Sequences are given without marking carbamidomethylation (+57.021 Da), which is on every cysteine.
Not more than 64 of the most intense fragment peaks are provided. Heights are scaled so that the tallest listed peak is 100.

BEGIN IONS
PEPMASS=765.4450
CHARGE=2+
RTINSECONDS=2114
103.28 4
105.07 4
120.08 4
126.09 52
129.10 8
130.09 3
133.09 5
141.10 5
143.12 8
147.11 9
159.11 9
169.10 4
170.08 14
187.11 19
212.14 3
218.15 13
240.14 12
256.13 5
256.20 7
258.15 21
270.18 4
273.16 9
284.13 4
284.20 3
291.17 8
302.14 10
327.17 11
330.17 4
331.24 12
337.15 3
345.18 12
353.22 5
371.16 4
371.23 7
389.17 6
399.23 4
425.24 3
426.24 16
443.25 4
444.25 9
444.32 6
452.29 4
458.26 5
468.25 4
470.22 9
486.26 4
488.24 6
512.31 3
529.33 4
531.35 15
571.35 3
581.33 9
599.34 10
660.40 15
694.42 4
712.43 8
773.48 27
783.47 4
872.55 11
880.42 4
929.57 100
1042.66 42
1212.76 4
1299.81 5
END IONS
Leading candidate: VSSK[+86.0004]IGVIESLLAK
Chance of being right: 99%
Other candidates: none in contention
Modified residues: malonylation on K4; Precursor mass error: +2.8 ppm; Intensity explained: 54%; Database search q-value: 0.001; Residues whose order the peaks leave open: V1-S2, S3-K4
Assignments: y1-H2O = 129.10; y1-NH3 = 130.09; y1 = 147.11; a2 = 159.11; b2-H2O = 169.10; b2 = 187.11; y2 = 218.15; b3-H2O = 256.13; IGV internal = 270.18; SK[+86.0004]-H2O internal = 284.13; SK[+86.0004] internal = 302.14; IES internal = 330.17; y3 = 331.24; SSK[+86.0004]-H2O internal = 371.16; SSK[+86.0004] internal = 389.17; GVIE internal = 399.23; IESL internal = 443.25; y4 = 444.32; b4-H2O = 470.22; b4 = 488.24; y5 = 531.35; y6 = 660.40; y7 = 773.48; y8 = 872.55; y9 = 929.57; y10 = 1042.66

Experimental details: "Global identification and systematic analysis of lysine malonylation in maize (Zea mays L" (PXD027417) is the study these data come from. The sample was sourced from Zea mays. Qualitative survey of lysine malonylation in maize young leaves. Leaf protein pooled from three plants was digested, fractionated and enriched with an anti-malonyllysine antibody, then analysed by LC-MS/MS to map malonylation sites; there is no comparison between conditions. The sample: strain: Qingnong-11; material: young leaves; time: four-leaf stage; setting: greenhouse, 25 °C; extract: anti-malonyllysine antibody enrichment of tryptic peptides. Digestion of the proteins employed trypsin. Measured on Q Exactive Plus (HCD).